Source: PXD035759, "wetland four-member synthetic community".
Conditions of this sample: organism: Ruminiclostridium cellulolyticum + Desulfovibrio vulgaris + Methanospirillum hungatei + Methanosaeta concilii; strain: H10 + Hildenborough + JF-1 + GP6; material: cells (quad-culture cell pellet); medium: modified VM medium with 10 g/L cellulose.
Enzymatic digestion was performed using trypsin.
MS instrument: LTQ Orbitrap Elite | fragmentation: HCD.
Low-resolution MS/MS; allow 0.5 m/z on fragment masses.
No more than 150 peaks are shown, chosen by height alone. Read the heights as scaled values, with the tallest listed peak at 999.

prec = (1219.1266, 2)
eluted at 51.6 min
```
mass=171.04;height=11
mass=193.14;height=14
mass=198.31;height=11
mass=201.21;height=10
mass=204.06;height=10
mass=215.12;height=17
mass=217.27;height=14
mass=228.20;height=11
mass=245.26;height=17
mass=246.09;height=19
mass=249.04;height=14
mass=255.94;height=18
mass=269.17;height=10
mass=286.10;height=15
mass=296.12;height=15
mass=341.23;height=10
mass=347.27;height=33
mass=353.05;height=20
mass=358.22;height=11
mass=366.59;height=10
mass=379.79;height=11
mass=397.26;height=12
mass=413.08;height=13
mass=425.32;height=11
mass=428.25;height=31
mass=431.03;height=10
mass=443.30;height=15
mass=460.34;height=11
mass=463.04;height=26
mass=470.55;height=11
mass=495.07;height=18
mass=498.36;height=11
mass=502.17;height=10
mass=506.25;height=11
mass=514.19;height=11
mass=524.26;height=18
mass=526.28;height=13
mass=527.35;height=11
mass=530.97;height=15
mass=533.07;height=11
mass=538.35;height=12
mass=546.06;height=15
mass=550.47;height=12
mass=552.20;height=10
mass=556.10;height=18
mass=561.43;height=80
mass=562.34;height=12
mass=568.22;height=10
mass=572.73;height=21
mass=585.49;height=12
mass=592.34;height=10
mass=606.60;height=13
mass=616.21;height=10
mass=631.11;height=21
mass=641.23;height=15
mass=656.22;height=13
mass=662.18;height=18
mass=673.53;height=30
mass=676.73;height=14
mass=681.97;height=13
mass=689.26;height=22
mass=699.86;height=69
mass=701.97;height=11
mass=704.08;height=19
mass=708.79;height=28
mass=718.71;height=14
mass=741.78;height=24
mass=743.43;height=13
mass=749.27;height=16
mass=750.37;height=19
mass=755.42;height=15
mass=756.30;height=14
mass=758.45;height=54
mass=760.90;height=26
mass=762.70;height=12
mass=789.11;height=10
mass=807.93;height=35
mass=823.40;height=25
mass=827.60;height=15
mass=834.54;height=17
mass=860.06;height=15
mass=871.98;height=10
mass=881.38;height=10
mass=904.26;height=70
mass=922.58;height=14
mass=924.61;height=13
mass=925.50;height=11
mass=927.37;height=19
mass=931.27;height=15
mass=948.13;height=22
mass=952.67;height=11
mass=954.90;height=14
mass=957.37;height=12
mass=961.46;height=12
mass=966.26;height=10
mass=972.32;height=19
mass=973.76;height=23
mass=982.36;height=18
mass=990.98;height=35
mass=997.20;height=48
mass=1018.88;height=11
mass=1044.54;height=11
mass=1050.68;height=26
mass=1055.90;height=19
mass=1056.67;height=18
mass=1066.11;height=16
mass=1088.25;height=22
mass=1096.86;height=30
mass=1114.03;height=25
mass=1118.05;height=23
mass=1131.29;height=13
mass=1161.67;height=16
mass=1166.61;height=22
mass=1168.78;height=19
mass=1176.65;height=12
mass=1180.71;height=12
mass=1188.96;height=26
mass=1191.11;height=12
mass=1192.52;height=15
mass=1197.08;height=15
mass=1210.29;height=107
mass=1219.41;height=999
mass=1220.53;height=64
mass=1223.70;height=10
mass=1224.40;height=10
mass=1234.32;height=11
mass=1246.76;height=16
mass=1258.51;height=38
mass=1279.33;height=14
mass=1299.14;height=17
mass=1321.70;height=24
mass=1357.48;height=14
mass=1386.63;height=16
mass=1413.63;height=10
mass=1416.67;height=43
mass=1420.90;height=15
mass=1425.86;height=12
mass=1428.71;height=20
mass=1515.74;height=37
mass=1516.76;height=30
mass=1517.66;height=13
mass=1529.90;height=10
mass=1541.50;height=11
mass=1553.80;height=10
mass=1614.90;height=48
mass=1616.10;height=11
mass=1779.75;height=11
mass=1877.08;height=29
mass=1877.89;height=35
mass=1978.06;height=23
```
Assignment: DITDADLTRDAASAVVFDTLTVK (confidence 99%)
Monoisotopic mass: 2436.2384 Da
Bonds covered: 11 of 22
From protein: SLH domain-containing protein (Ccel_3398, B8I1Q1)
Protein positions: 171-193
Identified fragments: 201.21 = a2, 228.20 = y2-H2O, 246.09 = y2, 347.27 = y3, 443.30 = y4-NH3, 460.34 = y4, 561.43 = y5, 562.34 = y5 isotope, 758.45 = b15++, 807.93 = b16++, 823.40 = y7, 904.26 = y17++, 922.58 = y8, 997.20 = y19++, 1210.29 = p-H2O++, 1258.51 = b12, 1321.70 = y13, 1416.67 = b14, 1515.74 = b15, 1516.76 = b15 isotope, 1614.90 = b16, 1616.10 = b16 isotope, 1978.06 = b19